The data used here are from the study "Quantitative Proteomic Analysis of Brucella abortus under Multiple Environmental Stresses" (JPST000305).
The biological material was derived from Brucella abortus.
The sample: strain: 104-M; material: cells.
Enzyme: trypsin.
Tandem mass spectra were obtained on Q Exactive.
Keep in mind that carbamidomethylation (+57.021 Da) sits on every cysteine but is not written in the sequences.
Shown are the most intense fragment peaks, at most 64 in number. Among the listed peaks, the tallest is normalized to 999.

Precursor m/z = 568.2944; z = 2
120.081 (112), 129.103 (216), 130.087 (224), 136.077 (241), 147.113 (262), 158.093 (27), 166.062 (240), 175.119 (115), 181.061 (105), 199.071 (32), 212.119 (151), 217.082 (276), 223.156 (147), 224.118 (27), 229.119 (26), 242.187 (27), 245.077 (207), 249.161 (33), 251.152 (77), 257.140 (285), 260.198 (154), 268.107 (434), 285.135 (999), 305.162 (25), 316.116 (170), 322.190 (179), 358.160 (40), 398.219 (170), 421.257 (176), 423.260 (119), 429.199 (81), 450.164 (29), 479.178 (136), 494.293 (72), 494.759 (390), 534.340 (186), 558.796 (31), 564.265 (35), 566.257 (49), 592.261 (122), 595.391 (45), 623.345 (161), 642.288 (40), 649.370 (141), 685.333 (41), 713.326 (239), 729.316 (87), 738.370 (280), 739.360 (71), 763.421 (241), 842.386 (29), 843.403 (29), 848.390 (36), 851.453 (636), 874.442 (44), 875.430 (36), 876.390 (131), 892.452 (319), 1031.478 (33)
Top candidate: FHIDEAYLK [99%]
Mods: none
Formula: C54H78N12O15
Mass error: +2.9 ppm
Explained intensity: 61%
Bonds covered: 8 of 8
Organism: Brucella abortus
Residues whose order the peaks leave open: none
Fragment assignments: 147.113 [y1+], 260.198 [y2+], 423.260 [y3+], 494.293 [y4+], 623.345 [y5+], 738.370 [y6+], 851.453 [y7+], 494.759 [y8++], 285.135 [b2+], 398.219 [b3+], 642.288 [b5+], 713.326 [b6+], 876.390 [b7+], 129.103 [y1-H2O+], 130.087 [y1-NH3+], 242.187 [y2-H2O+], 257.140 [a2+], 685.333 [a6+], 848.390 [a7+], 223.156 [internal HI-CO], 229.119 [internal ID], 251.152 [internal HI], 316.116 [internal DEA], 358.160 [internal IDE], 429.199 [internal IDEA], 479.178 [internal DEAY], 120.081 [immonium F], 136.077 [immonium Y]
Probable co-eluting peptide: DEENDLVFR (2+), giving 175.119 [y1+], 245.077 [b2+], 322.190 [y2+], 421.257 [y3+], 534.340 [y4+], 649.370 [y5+], 892.452 [y7+]